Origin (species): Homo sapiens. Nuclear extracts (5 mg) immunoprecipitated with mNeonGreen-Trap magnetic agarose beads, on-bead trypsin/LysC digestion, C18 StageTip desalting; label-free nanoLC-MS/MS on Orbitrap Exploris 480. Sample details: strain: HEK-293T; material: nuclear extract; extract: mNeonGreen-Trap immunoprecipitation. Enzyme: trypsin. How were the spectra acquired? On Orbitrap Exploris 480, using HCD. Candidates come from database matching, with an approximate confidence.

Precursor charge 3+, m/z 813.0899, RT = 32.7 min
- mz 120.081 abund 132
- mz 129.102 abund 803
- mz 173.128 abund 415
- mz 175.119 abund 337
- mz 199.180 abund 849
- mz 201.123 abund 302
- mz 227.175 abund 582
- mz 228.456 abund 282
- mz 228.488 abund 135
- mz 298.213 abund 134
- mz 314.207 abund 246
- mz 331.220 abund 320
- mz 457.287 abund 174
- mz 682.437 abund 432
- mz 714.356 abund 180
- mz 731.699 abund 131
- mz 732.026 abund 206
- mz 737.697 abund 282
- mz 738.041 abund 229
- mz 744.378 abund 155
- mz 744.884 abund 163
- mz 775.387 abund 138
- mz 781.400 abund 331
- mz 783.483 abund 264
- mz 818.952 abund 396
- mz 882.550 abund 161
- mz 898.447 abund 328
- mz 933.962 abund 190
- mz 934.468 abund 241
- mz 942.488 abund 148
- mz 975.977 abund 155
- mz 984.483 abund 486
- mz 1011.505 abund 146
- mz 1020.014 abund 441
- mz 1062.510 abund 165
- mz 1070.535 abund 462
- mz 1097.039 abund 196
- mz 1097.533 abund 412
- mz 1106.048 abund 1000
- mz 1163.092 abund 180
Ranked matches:
* LLATATANGHGLKGNDESAGLDRR (highly likely)
Modified residues: none; Elemental formula: C100H169N35O36; Precursor mass error: +0.4 ppm; Share of listed intensity explained: 56%; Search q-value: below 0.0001; Organism: Homo sapiens; Measured neutral mass: 2436.248 Da; Order not fixed by the main ion series: N8-H10, G11-D22
Labelled peaks:
175.12,y1
199.18,a2
227.18,b2
298.21,b3
331.22,y2
737.70,y22+++
744.38,y14++
744.88,y14++ isotope
898.45,y17++
933.96,y18++
934.47,y18++ isotope
975.98,y19-NH3++
984.48,y19++
1011.51,y20-NH3++
1020.01,y20++
1070.54,y21++
1097.04,y22-H2O++
1097.53,y22-NH3++
1106.05,y22++